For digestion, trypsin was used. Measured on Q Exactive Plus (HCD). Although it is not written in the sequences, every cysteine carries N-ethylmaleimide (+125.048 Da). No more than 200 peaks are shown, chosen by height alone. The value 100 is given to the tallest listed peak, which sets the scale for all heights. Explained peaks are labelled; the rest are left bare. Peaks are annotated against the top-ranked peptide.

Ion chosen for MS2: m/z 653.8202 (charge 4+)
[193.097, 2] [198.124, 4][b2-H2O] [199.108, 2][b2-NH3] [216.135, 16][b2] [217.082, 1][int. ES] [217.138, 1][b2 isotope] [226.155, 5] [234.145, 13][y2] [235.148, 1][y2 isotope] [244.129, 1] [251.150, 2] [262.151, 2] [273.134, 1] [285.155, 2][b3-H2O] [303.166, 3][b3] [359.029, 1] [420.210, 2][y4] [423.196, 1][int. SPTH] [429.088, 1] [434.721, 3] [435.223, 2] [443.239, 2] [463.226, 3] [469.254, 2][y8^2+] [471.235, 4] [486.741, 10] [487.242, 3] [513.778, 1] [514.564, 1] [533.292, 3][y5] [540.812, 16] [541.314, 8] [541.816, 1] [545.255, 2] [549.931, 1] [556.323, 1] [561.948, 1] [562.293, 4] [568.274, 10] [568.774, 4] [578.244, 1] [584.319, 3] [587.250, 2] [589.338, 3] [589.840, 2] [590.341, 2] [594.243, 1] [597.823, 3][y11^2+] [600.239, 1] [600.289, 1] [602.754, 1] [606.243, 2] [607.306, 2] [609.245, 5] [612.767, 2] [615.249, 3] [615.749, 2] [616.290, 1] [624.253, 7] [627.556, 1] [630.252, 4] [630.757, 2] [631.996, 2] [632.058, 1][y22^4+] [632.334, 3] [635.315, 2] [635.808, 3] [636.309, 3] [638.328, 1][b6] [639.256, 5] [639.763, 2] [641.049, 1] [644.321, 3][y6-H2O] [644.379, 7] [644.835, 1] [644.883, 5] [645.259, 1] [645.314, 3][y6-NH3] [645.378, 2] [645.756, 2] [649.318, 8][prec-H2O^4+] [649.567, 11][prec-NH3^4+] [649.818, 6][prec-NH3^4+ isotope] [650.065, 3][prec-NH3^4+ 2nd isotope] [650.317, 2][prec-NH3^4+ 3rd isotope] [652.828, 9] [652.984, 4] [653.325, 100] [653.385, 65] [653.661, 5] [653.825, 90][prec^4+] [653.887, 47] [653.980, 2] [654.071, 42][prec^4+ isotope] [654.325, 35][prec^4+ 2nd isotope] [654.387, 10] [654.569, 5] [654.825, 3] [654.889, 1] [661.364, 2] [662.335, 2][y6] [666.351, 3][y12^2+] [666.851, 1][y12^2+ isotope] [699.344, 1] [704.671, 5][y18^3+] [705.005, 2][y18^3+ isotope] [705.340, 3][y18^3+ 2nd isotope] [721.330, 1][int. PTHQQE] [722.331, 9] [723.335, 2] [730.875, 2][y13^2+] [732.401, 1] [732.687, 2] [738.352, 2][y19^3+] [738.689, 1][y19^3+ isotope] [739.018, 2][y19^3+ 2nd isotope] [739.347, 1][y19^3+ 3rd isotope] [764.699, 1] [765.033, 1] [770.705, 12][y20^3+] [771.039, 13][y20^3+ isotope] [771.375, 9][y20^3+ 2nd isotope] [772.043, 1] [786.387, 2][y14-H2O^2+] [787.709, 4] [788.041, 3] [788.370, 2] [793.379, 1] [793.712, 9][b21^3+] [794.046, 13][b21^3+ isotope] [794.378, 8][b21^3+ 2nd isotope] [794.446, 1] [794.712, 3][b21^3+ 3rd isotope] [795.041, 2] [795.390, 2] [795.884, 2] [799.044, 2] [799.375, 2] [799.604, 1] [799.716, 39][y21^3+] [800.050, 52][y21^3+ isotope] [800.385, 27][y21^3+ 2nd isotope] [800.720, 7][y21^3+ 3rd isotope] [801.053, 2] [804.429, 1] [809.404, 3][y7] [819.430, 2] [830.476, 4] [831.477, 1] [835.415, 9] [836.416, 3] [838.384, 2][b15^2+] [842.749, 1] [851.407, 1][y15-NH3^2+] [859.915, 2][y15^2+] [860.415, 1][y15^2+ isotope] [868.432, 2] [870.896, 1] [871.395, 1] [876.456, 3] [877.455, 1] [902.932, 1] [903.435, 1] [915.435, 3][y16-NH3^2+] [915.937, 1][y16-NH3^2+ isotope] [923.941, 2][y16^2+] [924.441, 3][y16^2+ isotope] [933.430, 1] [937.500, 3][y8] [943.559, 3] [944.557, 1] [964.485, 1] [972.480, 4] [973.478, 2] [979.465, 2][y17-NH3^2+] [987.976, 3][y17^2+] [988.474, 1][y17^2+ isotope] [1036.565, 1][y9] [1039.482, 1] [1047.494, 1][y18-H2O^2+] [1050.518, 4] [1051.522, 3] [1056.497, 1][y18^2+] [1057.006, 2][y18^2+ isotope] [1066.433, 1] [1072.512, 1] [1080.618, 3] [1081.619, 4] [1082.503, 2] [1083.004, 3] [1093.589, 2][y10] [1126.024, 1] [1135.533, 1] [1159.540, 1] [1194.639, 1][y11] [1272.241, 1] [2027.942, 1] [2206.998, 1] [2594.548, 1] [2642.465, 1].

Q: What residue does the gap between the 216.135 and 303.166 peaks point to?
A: Spacing 87.031 -> serine (S), residue mass 87.032.

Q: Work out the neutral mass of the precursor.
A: 2611.252 Da, calculated as (m/z − 1.00728) × 4.

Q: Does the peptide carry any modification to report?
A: None to report.

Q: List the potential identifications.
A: SKSPTHQQEEEHTGVKFEIGESK 0.99